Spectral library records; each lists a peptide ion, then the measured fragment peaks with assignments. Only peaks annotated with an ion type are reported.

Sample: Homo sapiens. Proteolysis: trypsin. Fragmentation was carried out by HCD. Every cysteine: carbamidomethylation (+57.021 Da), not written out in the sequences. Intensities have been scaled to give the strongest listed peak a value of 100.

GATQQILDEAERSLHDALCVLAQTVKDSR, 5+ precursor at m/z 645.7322
101.0717	33	a2
110.0718	24	H immonium
129.0661	16	b2
133.0434	6	C(cam) immonium
173.1270	20	internal SL-28
201.1239	6	internal SL
212.1040	28	b3-18
230.1141	44	b3
262.1513	100	y2
340.1623	15	b4-18
452.7439	6	y8^2
505.2728	11	y4
509.2908	20	y9^2
558.8190	13	y10^2
581.3072	6	b6-18
604.3381	12	y5
638.8362	27	y11^2
695.3760	13	y12^2
705.3875	30	y6
730.8976	6	y13^2
788.4063	13	y14^2
833.4541	18	y7
838.4184	10	y22^3
876.1072	24	y23^3
904.4866	38	y8
913.8006	5	y24^3
1017.5772	22	y9
1116.6356	6	y10
Confidence: confident

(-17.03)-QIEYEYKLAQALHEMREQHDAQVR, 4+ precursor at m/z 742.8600
101.0715	9	Q immonium
102.0556	35	E immonium
110.0719	22	H immonium
136.0759	88	Y immonium
175.1192	17	y1
197.1289	56	a2
225.1228	27	b2
265.1178	25	internal EY-28
271.1393	4	internal AQA
275.1013	5	internal EY-18
292.1656	13	internal YK
293.1131	25	internal EY
354.1659	33	b3
473.2833	46	y4
489.2354	5	a4
512.5762	30	y12^3
517.2278	16	b4
534.2909	4	internal EYKL
588.3077	12	y5
610.9623	5	b15^3
635.3116	28	y10^2
640.3110	12	y16^3
646.2689	11	b5
654.5704	16	y21^4
678.0026	20	y17^3
686.8313	5	y22^4
687.0852	11	y22^4 iso1
699.8336	44	y11^2
720.7063	22	y18^3
738.6110	4	precursor-17^4
759.8502	4	y12-17^2
768.3587	100	y12^2
775.0629	29	y19^3
818.0836	16	y20^3
824.9031	35	y13^2
860.4214	35	y14^2
872.4283	17	y21^3
915.4373	9	y22^3
924.4489	20	y15^2
959.9701	45	y16^2
1016.5157	43	y17^2
1050.5055	11	b8
1080.5577	5	y18^2
Confidence: probable